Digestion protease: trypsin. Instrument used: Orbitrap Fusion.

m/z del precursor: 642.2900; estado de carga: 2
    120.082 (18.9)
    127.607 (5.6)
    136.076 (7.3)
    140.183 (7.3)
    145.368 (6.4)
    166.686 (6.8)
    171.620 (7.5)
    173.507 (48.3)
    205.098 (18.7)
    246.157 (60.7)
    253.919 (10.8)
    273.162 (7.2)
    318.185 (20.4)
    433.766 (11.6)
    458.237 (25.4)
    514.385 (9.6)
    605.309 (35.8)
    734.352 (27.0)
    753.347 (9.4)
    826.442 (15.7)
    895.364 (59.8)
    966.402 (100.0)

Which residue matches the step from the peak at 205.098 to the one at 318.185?
For a gap of 113.087, the match is leucine or isoleucine (L/I), with residue mass 113.084.

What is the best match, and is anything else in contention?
{"FGIAC(cm)EFPDAR": 0.99}

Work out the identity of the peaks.
y2 = 246.157 | y4 = 458.237 | y5 = 605.309 | y6 = 734.352 | y7 = 895.364 | y8 = 966.402 | b2 = 205.098 | b3 = 318.185 | imm. F = 120.082

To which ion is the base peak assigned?
Ion: y8. m/z: 966.402. Corresponds to the last 8 residues (ACEFPDAR), charge 1+.

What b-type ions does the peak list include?
b2 and b3.

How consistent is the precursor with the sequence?
Against the calculated m/z of 642.2899, the error is +0.2 ppm.